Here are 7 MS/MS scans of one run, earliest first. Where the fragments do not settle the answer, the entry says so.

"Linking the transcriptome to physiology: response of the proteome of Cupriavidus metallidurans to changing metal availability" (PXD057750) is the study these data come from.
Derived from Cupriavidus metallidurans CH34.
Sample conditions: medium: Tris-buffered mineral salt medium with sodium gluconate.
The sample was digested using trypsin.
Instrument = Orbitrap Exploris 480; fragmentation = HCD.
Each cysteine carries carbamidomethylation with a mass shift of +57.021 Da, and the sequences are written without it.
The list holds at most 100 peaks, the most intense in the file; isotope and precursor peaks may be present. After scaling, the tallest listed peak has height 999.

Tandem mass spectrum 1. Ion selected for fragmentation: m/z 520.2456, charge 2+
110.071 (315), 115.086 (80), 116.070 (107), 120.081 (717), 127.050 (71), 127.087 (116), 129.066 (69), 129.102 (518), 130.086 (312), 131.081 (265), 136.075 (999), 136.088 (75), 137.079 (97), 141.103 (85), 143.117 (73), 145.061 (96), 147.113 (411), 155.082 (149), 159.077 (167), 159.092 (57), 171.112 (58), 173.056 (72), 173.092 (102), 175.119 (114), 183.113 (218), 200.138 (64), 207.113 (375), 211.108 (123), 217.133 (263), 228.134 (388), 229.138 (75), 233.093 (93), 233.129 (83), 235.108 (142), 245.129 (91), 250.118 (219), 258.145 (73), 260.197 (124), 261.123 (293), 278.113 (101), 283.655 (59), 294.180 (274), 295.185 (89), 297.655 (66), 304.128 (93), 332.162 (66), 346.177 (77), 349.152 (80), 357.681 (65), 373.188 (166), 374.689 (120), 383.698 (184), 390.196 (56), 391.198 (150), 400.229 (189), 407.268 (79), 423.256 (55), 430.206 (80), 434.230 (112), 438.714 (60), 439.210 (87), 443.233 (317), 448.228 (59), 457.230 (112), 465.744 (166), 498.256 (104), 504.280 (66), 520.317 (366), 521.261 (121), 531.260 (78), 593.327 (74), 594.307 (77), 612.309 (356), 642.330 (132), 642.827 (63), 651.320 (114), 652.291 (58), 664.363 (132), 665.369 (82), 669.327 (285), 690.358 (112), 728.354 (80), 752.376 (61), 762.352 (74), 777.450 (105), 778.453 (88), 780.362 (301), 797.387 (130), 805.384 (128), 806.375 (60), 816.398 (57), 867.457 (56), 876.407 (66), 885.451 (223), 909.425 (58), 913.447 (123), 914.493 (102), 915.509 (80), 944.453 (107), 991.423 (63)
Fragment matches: imm Y at 136.075; a2 at 207.113; y3-H2O at 373.188; y3 at 391.198; b2 at 235.108; y6 at 805.384; y1 at 175.119; y5 at 690.358; imm Y 13C at 137.079; y4 at 504.280; imm W at 159.092
Call: AYDWLTDR (80%); alternatively none of these (20%)

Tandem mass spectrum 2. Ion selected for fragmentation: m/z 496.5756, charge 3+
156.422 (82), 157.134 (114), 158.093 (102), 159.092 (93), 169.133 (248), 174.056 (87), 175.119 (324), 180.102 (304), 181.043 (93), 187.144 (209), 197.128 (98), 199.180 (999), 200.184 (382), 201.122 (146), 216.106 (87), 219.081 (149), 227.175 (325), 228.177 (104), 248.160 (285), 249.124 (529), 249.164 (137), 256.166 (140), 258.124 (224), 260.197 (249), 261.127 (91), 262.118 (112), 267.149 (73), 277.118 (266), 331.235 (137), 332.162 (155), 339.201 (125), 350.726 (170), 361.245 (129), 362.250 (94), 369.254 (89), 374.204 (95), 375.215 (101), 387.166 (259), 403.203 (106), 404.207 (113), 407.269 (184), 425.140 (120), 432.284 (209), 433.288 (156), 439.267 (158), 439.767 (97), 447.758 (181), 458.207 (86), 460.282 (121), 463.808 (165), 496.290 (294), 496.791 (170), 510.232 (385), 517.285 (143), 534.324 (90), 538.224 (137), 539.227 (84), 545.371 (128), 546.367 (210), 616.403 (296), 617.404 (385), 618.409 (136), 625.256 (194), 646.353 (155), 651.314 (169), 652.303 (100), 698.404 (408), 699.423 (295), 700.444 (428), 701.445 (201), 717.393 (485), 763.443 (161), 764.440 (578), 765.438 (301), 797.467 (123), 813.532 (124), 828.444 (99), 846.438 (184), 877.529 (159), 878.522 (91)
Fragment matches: y4 at 510.232; y1 at 175.119; y5 at 625.256; b6 at 651.314; b5 at 538.224; b4 at 425.140; y1-NH3 at 158.093; b5 13C at 539.227
Call: DGDHLIVLDGYDR (85%); alternatively none of these (15%)
Apparently also in the isolation window: FEAWEALK (2+, m/z 497.26): y2 at 260.197; b2 at 277.118; y3 at 331.235; y5 at 646.353; y6 at 717.393; y7 at 846.438

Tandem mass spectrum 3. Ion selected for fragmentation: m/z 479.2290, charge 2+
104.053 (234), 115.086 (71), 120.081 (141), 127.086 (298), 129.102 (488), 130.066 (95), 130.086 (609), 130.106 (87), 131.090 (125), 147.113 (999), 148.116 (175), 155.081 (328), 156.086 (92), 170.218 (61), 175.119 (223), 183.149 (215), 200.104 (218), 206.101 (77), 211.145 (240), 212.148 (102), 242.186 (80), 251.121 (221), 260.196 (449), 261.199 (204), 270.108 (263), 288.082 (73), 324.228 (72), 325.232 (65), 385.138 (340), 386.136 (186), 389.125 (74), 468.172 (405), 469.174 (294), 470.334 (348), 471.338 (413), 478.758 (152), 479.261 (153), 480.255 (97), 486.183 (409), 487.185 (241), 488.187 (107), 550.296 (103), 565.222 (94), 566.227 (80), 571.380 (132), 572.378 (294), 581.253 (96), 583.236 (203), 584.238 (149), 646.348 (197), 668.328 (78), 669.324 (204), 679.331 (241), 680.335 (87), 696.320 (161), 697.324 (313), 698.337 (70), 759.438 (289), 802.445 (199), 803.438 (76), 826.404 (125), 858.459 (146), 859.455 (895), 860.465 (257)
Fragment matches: none made
Call: unidentified

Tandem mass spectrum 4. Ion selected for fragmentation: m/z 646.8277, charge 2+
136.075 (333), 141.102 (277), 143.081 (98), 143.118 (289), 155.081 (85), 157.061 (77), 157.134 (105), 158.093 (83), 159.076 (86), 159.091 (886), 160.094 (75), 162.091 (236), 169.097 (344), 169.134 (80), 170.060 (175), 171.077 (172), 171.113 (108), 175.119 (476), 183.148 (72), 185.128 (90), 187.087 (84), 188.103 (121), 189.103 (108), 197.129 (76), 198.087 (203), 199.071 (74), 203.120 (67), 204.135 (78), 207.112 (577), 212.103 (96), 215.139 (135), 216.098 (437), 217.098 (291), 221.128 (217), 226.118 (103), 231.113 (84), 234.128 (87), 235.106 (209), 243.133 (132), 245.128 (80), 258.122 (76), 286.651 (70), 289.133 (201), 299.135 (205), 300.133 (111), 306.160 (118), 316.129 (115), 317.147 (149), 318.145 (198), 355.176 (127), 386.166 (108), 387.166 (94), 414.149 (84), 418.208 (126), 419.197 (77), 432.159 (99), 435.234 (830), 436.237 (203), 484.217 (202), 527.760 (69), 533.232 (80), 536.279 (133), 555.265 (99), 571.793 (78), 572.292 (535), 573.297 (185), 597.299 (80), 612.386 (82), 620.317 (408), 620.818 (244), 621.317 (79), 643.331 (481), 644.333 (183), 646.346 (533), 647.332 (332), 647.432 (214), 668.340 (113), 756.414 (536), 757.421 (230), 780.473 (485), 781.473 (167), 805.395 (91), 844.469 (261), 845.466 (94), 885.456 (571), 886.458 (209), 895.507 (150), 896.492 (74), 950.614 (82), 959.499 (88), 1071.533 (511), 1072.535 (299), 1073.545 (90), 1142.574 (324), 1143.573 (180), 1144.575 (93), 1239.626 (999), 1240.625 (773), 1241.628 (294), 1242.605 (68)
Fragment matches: imm W at 159.091; y3 at 435.234; y7-CH4SO at 780.473; y1 at 175.119; y7 at 844.469; y3 13C at 436.237; y7-CH4SO 13C at 781.473; y3-NH3 at 418.208; a2 at 306.160; y7 13C at 845.466; y8 at 959.499; y1-NH3 at 158.093; imm W 13C at 160.094
Call: WFDPQAIM(ox)LR (55%); alternatively none of these (45%)

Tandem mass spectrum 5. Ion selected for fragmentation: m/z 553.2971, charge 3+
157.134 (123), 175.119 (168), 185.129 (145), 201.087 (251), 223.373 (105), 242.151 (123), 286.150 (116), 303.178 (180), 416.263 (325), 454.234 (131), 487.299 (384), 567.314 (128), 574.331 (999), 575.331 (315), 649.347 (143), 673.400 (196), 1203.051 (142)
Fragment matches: y6 at 574.331; y5 at 487.299; y4 at 416.263; y6 13C at 575.331; int(EA) at 201.087; y7 at 673.400; y3 at 303.178; y1 at 175.119; int(AL) at 185.129; y13-H2O^2 at 649.347; b4-H2O at 454.234; b5-H2O at 567.314; int(LAG) at 242.151; int(AL-CO) at 157.134; y3-NH3 at 286.150
Call: QTLEIEAEAVSALAGR (90%)

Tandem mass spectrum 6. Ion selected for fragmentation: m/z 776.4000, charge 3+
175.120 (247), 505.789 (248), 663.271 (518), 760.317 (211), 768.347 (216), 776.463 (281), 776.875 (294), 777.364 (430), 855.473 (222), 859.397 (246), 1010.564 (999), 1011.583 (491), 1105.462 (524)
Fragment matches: y10 at 1010.564; b9 at 1105.462; b5 at 663.271; y10^2 at 505.789; y1 at 175.120; b7 at 859.397; b6 at 760.317
Call: RDEFDPVMDVIPAGVQQIAAR (90%)

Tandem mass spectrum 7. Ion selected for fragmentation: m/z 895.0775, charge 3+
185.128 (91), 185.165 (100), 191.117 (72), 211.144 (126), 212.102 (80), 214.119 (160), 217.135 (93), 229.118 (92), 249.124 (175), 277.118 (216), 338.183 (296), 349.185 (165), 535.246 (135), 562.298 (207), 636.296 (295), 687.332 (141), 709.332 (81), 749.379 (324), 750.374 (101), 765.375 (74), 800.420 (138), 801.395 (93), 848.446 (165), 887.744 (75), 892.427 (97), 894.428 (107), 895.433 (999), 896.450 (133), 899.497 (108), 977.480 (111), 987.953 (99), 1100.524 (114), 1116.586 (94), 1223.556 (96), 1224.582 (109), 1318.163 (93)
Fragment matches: none made
Call: no reliable match